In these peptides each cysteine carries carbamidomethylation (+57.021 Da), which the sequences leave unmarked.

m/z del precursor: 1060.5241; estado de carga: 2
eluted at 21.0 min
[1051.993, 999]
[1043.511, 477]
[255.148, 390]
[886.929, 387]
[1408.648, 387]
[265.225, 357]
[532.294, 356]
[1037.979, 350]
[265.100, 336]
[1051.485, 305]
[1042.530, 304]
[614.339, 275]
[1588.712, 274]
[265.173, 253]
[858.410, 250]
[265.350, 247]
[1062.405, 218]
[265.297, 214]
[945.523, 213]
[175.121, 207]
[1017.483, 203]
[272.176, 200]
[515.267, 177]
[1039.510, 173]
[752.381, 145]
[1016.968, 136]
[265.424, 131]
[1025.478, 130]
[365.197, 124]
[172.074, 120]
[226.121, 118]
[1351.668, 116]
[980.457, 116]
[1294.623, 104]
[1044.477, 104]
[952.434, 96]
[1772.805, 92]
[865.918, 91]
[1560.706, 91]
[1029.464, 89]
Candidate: GNMPQR(me2)GGGGGGSGGIGYPYPR (very weak, 35%)
Marked peaks:
b2 172.07
y1 175.12
y2-NH3 255.15
y2 272.18
y4-NH3 515.27
y4 532.29
y6 752.38
b11-NH3 980.46
parent-NH3++ 1051.99
y14 1294.62
y15 1351.67
y16 1408.65

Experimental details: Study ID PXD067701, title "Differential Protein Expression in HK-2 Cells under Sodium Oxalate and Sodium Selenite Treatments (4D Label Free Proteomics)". Sample species: Homo sapiens. Recorded for this sample: strain: HK-2; material: cells. Digest: trypsin. Acquired on Q Exactive with HCD.